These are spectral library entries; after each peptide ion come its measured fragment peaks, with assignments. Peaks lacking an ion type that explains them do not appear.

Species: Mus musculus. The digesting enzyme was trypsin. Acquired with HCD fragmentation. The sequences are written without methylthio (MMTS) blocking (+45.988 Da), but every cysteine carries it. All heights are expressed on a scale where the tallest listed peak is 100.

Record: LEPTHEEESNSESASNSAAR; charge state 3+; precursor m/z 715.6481
175.118	10	y1
199.071	4	internal ES-H2O
215.139	39	a2
217.081	4	internal ES
243.134	29	b2
317.193	13	y3
404.225	11	y4
497.199	6	internal THEE
518.268	21	y5
605.299	51	y6
676.337	45	y7
723.294	13	internal PTHEEE
726.294	4	b13-H2O^2
763.368	100	y8
836.370	9	b7
852.856	4	y16^2
874.403	4	y9-H2O
892.410	26	y9
942.900	6	y18-H2O^2
943.394	18	y18-NH3^2
951.902	20	y18^2
965.420	10	b8
979.439	16	y10
1034.439	5	b9-H2O
1052.451	10	b9
1166.494	5	b10
1235.514	5	b11-H2O
Confidence: 0.99